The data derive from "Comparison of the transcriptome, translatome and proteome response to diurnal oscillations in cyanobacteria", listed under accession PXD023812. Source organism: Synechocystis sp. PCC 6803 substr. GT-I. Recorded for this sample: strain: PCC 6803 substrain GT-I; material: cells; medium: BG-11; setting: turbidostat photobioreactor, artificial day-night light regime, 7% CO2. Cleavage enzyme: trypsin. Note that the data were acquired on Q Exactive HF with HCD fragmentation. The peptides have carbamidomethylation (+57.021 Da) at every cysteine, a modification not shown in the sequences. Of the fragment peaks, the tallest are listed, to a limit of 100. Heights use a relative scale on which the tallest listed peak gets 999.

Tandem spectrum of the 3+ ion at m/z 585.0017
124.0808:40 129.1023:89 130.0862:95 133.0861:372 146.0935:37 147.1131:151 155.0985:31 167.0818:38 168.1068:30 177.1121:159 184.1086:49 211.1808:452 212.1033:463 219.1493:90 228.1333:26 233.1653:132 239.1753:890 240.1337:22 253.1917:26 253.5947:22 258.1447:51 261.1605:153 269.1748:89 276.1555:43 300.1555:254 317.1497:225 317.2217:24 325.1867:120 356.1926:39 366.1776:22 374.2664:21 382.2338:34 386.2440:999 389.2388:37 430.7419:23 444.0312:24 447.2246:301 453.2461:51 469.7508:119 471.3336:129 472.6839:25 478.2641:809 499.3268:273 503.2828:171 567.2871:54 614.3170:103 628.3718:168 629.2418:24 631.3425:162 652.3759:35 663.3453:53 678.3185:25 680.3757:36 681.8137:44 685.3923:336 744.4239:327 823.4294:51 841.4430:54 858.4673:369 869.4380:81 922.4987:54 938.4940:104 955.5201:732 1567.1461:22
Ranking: {"[Delta:H(2)C(2)]-VLFLEGLPNLQNLEK": 0.90}
PTMs: an acetaldehyde adduct on the N-terminus; Explained intensity: 83%; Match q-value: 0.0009; Order not fixed by the main ion series: V1-L2
Assigned peaks: 129.1023 y1-18; 130.0862 y1-17; 147.1131 y1; 184.1086 int PN-28; 211.1808 a2; 212.1033 int PN; 228.1333 int NL; 233.1653 int LF-28; 239.1753 b2; 258.1447 y2-18; 261.1605 int LF; 276.1555 y2; 300.1555 int LEG; 325.1867 int LPN; 356.1926 int NLQ; 386.2440 b3; 389.2388 y3; 447.2246 int FLEG; 453.2461 int PNLQ; 469.7508 y8-17^2; 471.3336 a4; 478.2641 y8^2; 499.3268 b4; 503.2828 y4; 567.2871 int PNLQN; 614.3170 y5-17; 628.3718 b5; 631.3425 y5; 680.3757 int PNLQNL; 685.3923 b6; 744.4239 y6; 841.4430 y7-17; 858.4673 y7; 938.4940 y8-17; 955.5201 y8